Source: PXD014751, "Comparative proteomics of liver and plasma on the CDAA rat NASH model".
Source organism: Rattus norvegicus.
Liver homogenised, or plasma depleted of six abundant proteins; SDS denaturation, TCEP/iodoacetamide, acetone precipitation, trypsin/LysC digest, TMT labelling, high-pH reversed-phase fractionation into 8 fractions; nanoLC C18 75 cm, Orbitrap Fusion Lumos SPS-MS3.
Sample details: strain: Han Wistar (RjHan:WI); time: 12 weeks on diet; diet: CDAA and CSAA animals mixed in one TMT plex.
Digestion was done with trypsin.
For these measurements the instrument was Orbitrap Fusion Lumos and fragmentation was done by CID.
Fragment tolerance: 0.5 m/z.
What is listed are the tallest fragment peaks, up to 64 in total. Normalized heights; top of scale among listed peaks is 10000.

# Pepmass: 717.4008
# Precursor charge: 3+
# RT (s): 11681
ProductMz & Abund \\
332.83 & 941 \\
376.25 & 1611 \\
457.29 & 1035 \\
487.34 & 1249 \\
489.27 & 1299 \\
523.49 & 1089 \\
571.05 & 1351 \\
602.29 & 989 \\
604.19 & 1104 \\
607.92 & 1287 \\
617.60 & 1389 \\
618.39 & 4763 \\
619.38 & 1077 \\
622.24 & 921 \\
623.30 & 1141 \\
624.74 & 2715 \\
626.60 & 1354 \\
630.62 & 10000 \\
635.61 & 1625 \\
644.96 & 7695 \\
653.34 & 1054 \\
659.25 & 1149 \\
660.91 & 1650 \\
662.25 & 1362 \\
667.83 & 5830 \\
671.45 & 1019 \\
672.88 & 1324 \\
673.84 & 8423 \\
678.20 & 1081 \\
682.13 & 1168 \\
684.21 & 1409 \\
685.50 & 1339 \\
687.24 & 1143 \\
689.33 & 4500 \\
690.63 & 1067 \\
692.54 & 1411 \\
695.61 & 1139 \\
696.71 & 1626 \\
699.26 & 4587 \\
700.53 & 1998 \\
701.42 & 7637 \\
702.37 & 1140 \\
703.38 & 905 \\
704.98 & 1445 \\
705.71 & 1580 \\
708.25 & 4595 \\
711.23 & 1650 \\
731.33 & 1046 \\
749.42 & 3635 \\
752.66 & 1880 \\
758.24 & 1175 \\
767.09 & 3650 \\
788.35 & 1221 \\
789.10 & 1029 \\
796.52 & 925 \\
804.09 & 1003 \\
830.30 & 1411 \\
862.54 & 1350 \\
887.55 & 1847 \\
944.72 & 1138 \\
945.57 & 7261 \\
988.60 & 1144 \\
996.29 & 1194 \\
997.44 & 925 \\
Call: (+229.16)-VQPIYGGTNEIMK(+229.16)EL, probability 99%
Modifications: a TMT 6/10/11-plex tag on the N-terminus and a TMT 6/10/11-plex tag on K13 | Elemental formula: C91[13C]8H162N20[15N]2O28S | Theoretical neutral mass: 2149.1859 Da | Error: -2.5 ppm | Intensity explained: 31% | Cleavages seen: 8 of 14 | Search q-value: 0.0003 | Peptide ends: one end was not made by the enzyme | Residues the ladder does not order: V1-Q2, P3-Y5, G7-T8, N9-E10, E14-L15
Identified fragments:
- y3, 618.39
- y4, 749.42
- y5, 862.54
- y10 2+, 660.91
- b2, 457.29
- b6, 887.55
- b8 2+, 523.49
- b10 2+, 644.96
- b11 2+, 701.42
- b12 2+, 767.09
- b13 2+, 945.57
- y3 M+1, 619.38